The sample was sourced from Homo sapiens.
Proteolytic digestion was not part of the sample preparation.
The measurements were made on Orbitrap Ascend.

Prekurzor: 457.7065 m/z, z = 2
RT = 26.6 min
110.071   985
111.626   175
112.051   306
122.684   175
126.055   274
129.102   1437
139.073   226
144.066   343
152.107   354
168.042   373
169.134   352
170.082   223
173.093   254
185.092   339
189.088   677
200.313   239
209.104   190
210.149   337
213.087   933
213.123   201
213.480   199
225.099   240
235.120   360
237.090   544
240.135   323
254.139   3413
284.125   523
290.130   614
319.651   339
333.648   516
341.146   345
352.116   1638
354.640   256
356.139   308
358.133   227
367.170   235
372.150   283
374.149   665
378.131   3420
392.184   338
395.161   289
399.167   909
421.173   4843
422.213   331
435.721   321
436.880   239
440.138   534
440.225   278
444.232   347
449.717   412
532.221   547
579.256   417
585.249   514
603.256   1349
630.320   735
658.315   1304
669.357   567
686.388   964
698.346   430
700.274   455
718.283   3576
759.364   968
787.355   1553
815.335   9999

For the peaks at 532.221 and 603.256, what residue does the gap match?
Measured gap 71.035 versus residue mass 71.037: a match to alanine (A).

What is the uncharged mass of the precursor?
From (m/z − 1.00728) × 2 we get 913.398 Da.

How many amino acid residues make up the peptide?
9 residues long.

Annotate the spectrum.
| m/z | ion |
|---|---|
| 110.071 | imm H |
| 169.134 | a2 |
| 237.090 | y2 |
| 284.125 | int(PDA) |
| 356.139 | y3-H2O |
| 367.170 | int(ASAH) |
| 374.149 | y3 |
| 399.167 | y8-H2O^2 |
| 532.221 | y5 |
| 579.256 | int(PDASAH) |
| 585.249 | y6-H2O |
| 603.256 | y6 |
| 700.274 | y7-H2O |
| 718.283 | y7 |
| 815.335 | y8 |

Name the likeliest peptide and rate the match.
{"VPDASAHSM": 0.99}

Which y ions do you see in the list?
y2, y3, y5, y6, y7 and y8.

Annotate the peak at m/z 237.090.
Identity of m/z 237.090: y2 - the last 2 residues (SM), charge 1+.

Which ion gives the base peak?
m/z: 815.335 | Ion: y8 | Description: the last 8 residues (PDASAHSM), charge 1+

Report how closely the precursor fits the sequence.
Since the calculated m/z is 457.7055, the error works out to +2.3 ppm.